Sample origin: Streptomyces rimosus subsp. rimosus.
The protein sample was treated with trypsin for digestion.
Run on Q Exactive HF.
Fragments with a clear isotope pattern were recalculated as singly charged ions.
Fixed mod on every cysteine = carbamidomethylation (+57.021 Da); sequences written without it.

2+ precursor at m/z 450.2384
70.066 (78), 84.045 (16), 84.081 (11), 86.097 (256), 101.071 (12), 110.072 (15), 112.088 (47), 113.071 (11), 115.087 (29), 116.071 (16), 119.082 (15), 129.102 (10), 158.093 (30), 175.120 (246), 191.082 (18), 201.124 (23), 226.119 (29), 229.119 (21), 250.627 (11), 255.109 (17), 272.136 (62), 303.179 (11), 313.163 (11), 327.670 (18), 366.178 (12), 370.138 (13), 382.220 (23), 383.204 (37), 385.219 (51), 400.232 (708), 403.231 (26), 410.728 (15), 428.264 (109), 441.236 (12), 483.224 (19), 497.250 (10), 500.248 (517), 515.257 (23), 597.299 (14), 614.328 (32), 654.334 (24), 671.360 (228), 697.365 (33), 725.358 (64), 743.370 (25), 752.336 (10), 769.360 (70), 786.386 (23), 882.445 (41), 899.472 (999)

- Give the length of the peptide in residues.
  Its length is 7 residues.

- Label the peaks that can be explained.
  - imm P, 70.066
- imm Q-NH3, 84.045
- imm L/I, 86.097
- imm Q, 101.071
- imm R-NH3, 112.088
- y1-NH3, 158.093
- y1, 175.120
- a2, 201.124
- internal-PQ, 226.119
- b2, 229.119
- b4^2, 250.627
- internal-DR, 272.136
- y2, 303.179
- y5-NH3^2, 327.670
- y3-H2O, 382.220
- y3-NH3, 383.204
- b3, 385.219
- y3, 400.232
- p-H2O^2, 441.236
- b4-NH3, 483.224
- y4-H2O, 497.250
- b4, 500.248
- y4, 515.257
- b5, 597.299
- y5-NH3, 654.334
- y5, 671.360
- a6, 697.365
- b6, 725.358
- y6-NH3, 769.360
- y6, 786.386
- p, 899.472

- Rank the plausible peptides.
  LDRDPQR [99%]